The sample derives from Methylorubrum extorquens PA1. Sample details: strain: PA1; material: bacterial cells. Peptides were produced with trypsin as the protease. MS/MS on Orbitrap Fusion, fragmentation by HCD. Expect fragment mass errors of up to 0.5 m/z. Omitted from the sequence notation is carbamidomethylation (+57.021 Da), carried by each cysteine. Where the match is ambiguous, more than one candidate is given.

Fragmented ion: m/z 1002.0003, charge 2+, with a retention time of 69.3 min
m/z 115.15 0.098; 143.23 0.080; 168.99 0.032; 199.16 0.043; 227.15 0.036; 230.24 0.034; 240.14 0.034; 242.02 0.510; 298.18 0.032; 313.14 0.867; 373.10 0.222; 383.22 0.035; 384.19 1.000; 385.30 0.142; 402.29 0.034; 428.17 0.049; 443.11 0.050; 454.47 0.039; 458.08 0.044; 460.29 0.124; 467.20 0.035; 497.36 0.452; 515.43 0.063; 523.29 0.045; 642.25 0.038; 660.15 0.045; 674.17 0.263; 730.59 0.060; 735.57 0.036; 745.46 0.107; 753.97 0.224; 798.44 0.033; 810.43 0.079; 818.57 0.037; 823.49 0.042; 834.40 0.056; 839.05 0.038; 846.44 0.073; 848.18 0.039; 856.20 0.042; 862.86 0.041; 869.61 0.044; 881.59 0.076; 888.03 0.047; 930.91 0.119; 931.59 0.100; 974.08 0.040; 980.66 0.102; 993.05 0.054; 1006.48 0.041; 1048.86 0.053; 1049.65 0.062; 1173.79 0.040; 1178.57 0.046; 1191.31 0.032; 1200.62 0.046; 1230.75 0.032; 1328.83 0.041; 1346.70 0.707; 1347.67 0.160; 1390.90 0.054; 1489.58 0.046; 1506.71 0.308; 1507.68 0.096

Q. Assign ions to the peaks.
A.
y3 +PEK	373.10
y4 +S	460.29
y6 +KF	735.57
y9 +GEQ	1049.65
y10 +E	1178.57
y12 +PA	1346.70
y12++	674.17
y13 +C	1506.71
y13++	753.97
y14++ +L	810.43
y16++ +AA	881.59
y17++ +V	930.91
b1 +[Carbamyl]-V	143.23
b2 +V	242.02
b3 +A	313.14
b4 +A	384.19
b5 +L	497.36
y13-NH3	1489.58
a1	115.15
parent-H2O++	993.05
b4 isotope	385.30
y12 isotope	1347.67
y13 isotope	1507.68

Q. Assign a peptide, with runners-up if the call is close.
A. [Carbamyl]-VVAALCPAEGEQKFSPEK (90%)

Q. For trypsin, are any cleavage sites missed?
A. Uncut after K13; total 1.